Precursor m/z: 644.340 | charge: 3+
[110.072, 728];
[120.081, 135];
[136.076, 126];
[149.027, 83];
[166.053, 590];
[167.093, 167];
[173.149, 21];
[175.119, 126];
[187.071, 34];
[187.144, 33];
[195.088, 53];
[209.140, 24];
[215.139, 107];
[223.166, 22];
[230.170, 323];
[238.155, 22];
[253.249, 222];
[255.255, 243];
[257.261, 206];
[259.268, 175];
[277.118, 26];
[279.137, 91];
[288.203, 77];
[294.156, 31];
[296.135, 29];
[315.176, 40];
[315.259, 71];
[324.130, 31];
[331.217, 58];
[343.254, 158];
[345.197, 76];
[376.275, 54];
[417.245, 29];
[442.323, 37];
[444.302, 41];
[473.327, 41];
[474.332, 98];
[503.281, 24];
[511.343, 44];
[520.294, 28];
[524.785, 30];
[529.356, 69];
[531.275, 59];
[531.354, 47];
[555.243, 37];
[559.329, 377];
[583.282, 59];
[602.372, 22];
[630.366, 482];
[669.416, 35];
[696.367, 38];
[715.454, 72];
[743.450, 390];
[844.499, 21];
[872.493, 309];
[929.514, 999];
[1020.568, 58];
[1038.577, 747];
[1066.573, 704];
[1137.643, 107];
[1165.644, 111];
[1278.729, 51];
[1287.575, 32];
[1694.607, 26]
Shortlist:
#1 [TMT6plex]-TLDAIEGHVLGESTLM[Oxidation] - 0.99
Modified residues: a TMT 6/10/11-plex tag on the N-terminus and oxidation on M16
Share of listed intensity explained: 71%
Backbone bonds with an ion: 12 of 15
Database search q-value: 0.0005
From protein: Uncharacterized protein (KIW84_076665, A0A9D5A3S9)
Protein positions: 151-166
Assignments:
110.072 imm. H
166.053 y1
167.093 internal GH-CO
187.071 internal DA
195.088 internal GH
215.139 y2-CH4SO
230.170 cleaved tag
279.137 y2
294.156 internal GHV
324.130 internal EGH
331.217 b1
444.302 b2
524.785 b8-H2O^2+
559.329 b3
602.372 a4
630.366 b4
715.454 a5
743.450 b5
844.499 a6
872.493 b6
929.514 b7
1038.577 a8
1066.573 b8
1137.643 a9
1165.644 b9
1278.729 b10

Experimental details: Sample source (organism): Lathyrus oleraceus subsp. oleraceus. Recorded for this sample: material: seed protein isolate. The proteins underwent trypsin digestion. Instrument used: Q Exactive.